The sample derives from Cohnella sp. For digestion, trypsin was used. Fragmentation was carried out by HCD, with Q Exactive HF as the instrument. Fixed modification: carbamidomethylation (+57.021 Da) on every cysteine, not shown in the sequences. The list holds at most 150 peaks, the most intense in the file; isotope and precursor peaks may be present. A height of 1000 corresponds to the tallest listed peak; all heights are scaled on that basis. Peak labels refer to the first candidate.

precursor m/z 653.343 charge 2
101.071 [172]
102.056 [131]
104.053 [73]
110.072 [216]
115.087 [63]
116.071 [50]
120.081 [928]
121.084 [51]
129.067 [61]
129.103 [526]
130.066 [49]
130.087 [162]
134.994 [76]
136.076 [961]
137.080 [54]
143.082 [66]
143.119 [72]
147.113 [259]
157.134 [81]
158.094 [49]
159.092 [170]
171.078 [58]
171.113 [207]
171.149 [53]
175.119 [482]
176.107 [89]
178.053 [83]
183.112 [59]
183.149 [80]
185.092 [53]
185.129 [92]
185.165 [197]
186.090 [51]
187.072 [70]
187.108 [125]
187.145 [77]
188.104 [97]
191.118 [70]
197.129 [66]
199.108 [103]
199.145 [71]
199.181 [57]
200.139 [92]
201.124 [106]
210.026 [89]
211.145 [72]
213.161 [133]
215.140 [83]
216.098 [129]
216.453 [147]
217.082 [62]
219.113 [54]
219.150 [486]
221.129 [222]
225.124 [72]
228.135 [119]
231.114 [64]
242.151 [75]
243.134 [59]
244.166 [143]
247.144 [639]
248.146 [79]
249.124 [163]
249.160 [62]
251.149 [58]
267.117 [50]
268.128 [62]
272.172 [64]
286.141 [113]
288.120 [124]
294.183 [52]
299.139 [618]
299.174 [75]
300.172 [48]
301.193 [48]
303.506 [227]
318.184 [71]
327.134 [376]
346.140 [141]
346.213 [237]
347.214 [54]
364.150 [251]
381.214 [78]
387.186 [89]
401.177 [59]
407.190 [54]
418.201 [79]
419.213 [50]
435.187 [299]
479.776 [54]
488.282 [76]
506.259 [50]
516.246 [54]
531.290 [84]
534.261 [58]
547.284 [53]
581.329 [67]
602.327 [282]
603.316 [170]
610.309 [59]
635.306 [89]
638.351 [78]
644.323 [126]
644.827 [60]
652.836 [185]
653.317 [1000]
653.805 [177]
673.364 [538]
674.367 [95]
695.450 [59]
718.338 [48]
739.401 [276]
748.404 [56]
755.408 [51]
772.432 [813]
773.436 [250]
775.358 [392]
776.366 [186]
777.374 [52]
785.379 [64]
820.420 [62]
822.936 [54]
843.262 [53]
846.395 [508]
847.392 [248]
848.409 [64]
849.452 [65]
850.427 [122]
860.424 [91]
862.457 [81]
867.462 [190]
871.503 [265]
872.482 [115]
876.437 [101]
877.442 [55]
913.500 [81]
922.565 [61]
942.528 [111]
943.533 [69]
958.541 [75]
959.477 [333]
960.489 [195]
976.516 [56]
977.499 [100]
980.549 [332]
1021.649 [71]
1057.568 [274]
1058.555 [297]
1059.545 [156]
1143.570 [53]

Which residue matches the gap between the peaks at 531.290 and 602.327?
A residue mass of 71.037, that of alanine (A), matches the observed gap of 71.037.

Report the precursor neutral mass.
Take the m/z, subtract 1.00728, multiply what remains by 2, and you get 1304.671 Da.

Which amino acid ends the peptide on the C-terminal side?
Residue: arginine (R).

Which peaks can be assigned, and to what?
* 175.119 = y1
* 418.201 = y3
* 531.290 = y4
* 602.327 = y5
* 673.364 = y6
* 772.432 = y7
* 871.503 = y8
* 1057.568 = y10
* 249.124 = b2
* 364.150 = b3
* 435.187 = b4
* 534.261 = b5
* 158.094 = y1-NH3
* 401.177 = y3-NH3
* 755.408 = y7-NH3
* 231.114 = b2-H2O
* 346.140 = b3-H2O
* 516.246 = b5-H2O
* 221.129 = a2
* 407.190 = a4
* 506.259 = a5
* 242.151 = int. VAA
* 286.141 = int. DAV
* 288.120 = int. TDA
* 299.174 = int. ALN
* 387.186 = int. TDAV
* 102.056 = Imm-E
* 120.081 = Imm-F
* 121.084 = Imm-F+i
* 674.367 = y6+i
* 773.436 = y7+i

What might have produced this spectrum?
FTDAVVAALNER
Confidence: 0.99